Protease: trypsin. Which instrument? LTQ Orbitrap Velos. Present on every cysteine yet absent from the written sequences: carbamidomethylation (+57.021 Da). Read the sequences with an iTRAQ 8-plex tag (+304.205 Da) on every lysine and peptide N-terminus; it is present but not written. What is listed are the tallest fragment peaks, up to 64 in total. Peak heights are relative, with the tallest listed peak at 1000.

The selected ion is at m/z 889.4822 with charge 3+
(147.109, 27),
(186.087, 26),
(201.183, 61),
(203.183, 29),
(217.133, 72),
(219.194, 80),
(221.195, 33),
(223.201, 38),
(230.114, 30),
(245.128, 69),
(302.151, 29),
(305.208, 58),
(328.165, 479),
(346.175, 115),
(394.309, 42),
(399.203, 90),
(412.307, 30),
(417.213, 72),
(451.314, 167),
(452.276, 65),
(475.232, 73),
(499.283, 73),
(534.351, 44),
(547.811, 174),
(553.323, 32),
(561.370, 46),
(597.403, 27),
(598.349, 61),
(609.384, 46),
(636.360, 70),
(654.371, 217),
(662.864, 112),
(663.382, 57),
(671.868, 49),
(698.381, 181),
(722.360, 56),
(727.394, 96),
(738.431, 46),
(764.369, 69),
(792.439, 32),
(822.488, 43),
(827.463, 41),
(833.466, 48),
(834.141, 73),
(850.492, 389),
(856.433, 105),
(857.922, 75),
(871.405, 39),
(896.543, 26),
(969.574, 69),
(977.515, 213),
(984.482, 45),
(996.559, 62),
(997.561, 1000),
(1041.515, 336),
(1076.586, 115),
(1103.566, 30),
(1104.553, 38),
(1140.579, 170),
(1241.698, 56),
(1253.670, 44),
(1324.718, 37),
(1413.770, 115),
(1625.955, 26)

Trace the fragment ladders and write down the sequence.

The neutral mass of the precursor (m/z 889.4822, 3+) is 2665.425 Da.

Take water plus a proton (19.018) as the start and read the y series from the C-terminus:
y1 451.314: +432.296 = K(+304.21)
y2 598.349: +147.035 = M(+15.99)
y3 727.394: +129.045 = E
y4 856.433: +129.039 = E
y5 984.482: +128.049 = Q
y6 1041.515: +57.033 = G
y7 1140.579: +99.064 = V
y8 1253.670: +113.091 = L/I
y9 1324.718: +71.048 = A
The last y ion falls 1341.71 short of MH+, which corresponds to a gap that this step does not resolve

Take a proton (1.007) as the start and read the b series from the N-terminus:
b1 452.276: +451.269 = F with the terminal +304.21
b2 553.323: +101.047 = T
b3 654.371: +101.048 = T
b5 850.492: +196.121 = a gap (could be P + V, in either order)
b6 997.561: +147.069 = F
b8 1241.698: +244.137 = a gap (could be F + P, or L/I + M, in either order)
b10 1413.770: +172.072 = a gap (could be A + T, in either order)

Joining the ladders at b 1241.698 and y 1324.718: 101.02 = T

Result: FTT<gap 196.121>F<gap 244.137>TALVGQEEM(ox)K, incomplete where a mass is shown. Read L as L or I.

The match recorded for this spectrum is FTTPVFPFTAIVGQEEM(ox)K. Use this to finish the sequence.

The gap of 196.121 is PV, calculated 196.121.
The gap of 244.137 is PF, calculated 244.121.
Peptide mass: 2665.429 Da (calculated).

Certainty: 99%
Matched peaks: 997.561: b6+, 328.165: int. PFT-H2O, 850.492: b5+, 1041.515: y6+, 654.371: b3+, 977.515: y6-CH4SO+, 1140.579: y7+, 451.314: y1+, 346.175: int. PFT, 1076.586: b7-H2O+, 1413.770: b10+, 662.864: y9++, 856.433: y4+, 727.394: y3+, 217.133: int. FP-CO, 417.213: int. PFTA, 636.360: b3-H2O+, 245.128: int. FP, 452.276: b1+, 598.349: y2+, 1241.698: b8+, 984.482: y5+, 534.351: y2-CH4SO+, 1253.670: y8+, 1324.718: y9+, 792.439: y4-CH4SO+, 553.323: b2+, 186.087: int. GQ